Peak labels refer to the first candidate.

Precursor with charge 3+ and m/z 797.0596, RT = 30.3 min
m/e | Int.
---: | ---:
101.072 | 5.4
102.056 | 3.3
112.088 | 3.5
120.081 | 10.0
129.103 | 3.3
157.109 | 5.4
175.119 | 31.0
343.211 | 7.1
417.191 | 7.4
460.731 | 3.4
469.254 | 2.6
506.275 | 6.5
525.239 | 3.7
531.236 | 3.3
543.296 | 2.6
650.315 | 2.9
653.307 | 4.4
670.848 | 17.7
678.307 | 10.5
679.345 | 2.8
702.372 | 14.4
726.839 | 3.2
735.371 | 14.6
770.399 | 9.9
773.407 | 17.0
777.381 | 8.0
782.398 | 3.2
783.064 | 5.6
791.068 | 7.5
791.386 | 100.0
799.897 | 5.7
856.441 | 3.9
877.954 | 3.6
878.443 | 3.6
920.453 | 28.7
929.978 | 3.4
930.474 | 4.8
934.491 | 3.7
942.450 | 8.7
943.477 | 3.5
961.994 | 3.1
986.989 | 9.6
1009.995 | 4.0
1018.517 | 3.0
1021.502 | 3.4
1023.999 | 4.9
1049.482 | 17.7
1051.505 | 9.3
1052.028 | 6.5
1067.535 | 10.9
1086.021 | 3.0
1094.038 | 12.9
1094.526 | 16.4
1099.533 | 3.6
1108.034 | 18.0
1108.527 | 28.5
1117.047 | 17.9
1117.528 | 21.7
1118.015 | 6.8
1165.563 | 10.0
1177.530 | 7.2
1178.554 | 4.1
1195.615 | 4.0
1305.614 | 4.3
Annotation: 175.119 y1 | 343.211 y3 | 506.275 y4 | 469.254 y8^2 | 670.848 y11^2 | 735.371 y12^2 | 799.897 y13^2 | 856.441 y14^2 | 929.978 y15^2 | 986.989 y16^2 | 1051.505 y17^2 | 1117.047 y18^2 | 417.191 b3 | 531.236 b4 | 678.307 b5 | 791.386 b6 | 1049.482 b8 | 525.239 b8^2 | 1177.530 b9 | 1305.614 b10 | 653.307 b10^2 | 726.839 b11^2 | 942.450 b15^2 | 1108.034 b18^2 | 157.109 y1-H2O | 702.372 y6-NH3 | 773.407 y7-NH3 | 460.731 y8-NH3^2 | 1067.535 y9-NH3 | 1195.615 y10-NH3 | 1108.527 y18-NH3^2 | 650.315 a5 | 101.072 imm Q | 102.056 imm E | 112.088 imm R-NH3 | 120.081 imm F | 930.474 y15^2 M+1
Best candidate: RMENFIEEQQFFAGRYPAR - 0.99
Mods: none
Calculated monoisotopic mass: 2388.1433 Da
Error: +5.7 ppm
Share of listed intensity explained: 69%
Bond coverage: 14 of 18
Taxon: Nitratidesulfovibrio vulgaris
Precursor neutral mass: 2388.157 Da

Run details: The study's record names Nitratidesulfovibrio vulgaris str. Hildenborough and Methanococcus maripaludis S2. Experimental condition: material: whole cells; medium: CCMA medium, anaerobic, 37 °C; time: stationary phase. Protein digestion was performed with trypsin. Setup: Orbitrap Exploris 480, HCD.